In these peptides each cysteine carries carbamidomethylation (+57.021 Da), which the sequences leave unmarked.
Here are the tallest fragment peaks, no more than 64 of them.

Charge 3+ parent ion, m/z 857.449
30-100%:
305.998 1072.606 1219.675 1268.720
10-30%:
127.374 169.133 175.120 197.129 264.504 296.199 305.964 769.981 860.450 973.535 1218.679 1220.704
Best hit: SATIDSGDSGIANIPVVLQ(deam)DIATGVR
How sure: 0.55
Close rivals: none of these - 0.45
Measured neutral mass: 2569.325 Da
Fragment annotation:
internal PV-CO	169.133
y1	175.120
internal PV	197.129
internal PVV	296.199
y8	860.450
y9	973.535
y10	1072.606
y12	1268.720

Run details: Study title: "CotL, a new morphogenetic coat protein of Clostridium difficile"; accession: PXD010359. The sample was taken from Clostridioides difficile 630. Recorded for this sample: strain: 630; material: spores; extract: total spore proteins, urea 8 M. Proteolysis: trypsin. Instrument: Q Exactive HF; fragmentation: HCD.